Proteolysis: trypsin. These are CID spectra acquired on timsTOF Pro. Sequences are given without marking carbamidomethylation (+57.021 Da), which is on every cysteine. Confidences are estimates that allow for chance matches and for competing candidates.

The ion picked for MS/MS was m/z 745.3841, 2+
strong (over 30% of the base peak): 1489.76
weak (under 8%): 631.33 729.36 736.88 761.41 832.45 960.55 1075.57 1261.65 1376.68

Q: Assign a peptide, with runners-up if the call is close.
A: LDWDKAWEVTVK
Reliability: 0.99

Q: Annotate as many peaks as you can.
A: 631.33 = y10++; 729.36 = b6; 736.88 = precursor-NH3++; 761.41 = y6; 832.45 = y7; 960.55 = y8; 1075.57 = y9; 1261.65 = y10; 1376.68 = y11; 1489.76 = precursor

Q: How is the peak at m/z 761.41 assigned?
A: Ion y6 is the peak at m/z 761.41: the last 6 residues (WEVTVK), charge 1+.

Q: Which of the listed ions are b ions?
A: b6.

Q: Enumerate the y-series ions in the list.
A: y6, y7, y8, y9, y10 and y11.

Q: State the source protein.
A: Glycogen phosphorylase, muscle form (PYGM, P00489, Oryctolagus cuniculus), residues 360 to 371.